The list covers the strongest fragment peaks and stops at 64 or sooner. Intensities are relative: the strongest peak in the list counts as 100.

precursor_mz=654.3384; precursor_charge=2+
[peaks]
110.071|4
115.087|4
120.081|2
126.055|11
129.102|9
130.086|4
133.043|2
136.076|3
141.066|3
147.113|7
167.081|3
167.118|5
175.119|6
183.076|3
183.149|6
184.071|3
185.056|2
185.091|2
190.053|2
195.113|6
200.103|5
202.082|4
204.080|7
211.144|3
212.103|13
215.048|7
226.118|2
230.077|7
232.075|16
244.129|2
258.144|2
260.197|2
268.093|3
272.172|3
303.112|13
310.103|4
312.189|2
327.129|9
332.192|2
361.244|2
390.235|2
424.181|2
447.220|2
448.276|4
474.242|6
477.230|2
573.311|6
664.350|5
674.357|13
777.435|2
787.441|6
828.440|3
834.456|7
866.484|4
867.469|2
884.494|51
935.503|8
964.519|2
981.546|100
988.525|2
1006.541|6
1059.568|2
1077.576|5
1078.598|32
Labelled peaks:
- 175.119: y1
- 474.242: y4
- 573.311: y5
- 674.357: y6
- 787.441: y7
- 884.494: y8
- 981.546: y9
- 1078.598: y10
- 230.077: b2
- 327.129: b3
- 424.181: b4
- 866.484: y8-H2O
- 867.469: y8-NH3
- 964.519: y9-NH3
- 310.103: b3-NH3
- 202.082: a2
- 167.118: internal PP-CO
- 183.149: internal PL-CO
- 195.113: internal PP
- 211.144: internal PL
- 258.144: internal TVG
- 312.189: internal PLT
Hits:
* NDPPPLTVGNQR: 99%
Modified residues: none
Calculated mass: 1306.6630 Da
Precursor error: -0.5 ppm
Explained intensity: 59%
Bonds covered: 8 of 11
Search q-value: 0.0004
Order not shown by the fragments: N1-D2, G9-Q11

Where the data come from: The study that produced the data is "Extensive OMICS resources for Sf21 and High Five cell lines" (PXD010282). Organisms in this study: Spodoptera frugiperda and Trichoplusia ni. The sample was digested using trypsin. Processing: isotope clusters collapsed and converted to charge 1; other peaks left as measured.